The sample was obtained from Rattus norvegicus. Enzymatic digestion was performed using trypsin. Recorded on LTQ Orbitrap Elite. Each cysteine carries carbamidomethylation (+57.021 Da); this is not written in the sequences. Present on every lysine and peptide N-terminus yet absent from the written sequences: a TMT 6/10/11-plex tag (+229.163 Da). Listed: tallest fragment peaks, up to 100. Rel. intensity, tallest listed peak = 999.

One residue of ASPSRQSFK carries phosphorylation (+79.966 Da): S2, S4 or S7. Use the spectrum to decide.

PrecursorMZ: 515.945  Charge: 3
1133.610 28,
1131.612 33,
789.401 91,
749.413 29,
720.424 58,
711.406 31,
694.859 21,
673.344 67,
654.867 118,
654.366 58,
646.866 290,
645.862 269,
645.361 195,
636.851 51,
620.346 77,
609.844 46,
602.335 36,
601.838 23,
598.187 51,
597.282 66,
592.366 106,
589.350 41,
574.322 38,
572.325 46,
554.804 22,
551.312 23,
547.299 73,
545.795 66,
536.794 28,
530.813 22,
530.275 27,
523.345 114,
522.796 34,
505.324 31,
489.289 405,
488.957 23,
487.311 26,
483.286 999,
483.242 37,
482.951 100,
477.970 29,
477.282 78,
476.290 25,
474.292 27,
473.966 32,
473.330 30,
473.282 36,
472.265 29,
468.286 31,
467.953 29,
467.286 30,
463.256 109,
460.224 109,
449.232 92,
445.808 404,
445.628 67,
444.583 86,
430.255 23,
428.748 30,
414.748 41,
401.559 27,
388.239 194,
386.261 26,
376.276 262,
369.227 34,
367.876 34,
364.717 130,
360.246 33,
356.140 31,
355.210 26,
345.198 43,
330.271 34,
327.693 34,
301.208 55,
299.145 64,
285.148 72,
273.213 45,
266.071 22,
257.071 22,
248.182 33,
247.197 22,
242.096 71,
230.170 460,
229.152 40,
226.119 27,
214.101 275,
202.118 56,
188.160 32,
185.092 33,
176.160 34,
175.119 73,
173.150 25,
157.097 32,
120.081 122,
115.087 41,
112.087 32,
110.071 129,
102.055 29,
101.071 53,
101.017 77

The peptide is ASPSRQS(ph)FK; the site is S7. On the basis of b5^2+ at 364.717, b6^2+ at 428.748 and b4 at 572.325, the site that fits is S7, not S4. The fragment evidence, b5^2+ at 364.717, b2 at 388.239 and b4 at 572.325, agrees with S7 but not with S2.

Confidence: 99%
Peak assignments:
483.286: parent-H3PO4^3+
230.170: cleaved tag
376.276: y1
388.239: b2
364.717: b5^2+
120.081: imm(F)
523.345: y2
463.256: b7-H3PO4^2+
592.366: y3-H3PO4
720.424: y4-H3PO4
301.208: b1
101.071: imm(Q)
572.325: b4
273.213: a1
574.322: y8-H3PO4^2+
360.246: a2
112.087: imm(R-NH3)
711.406: b5-NH3
467.286: b3-H2O
428.748: b6^2+
536.794: b8-H3PO4^2+
530.813: y7-H3PO4^2+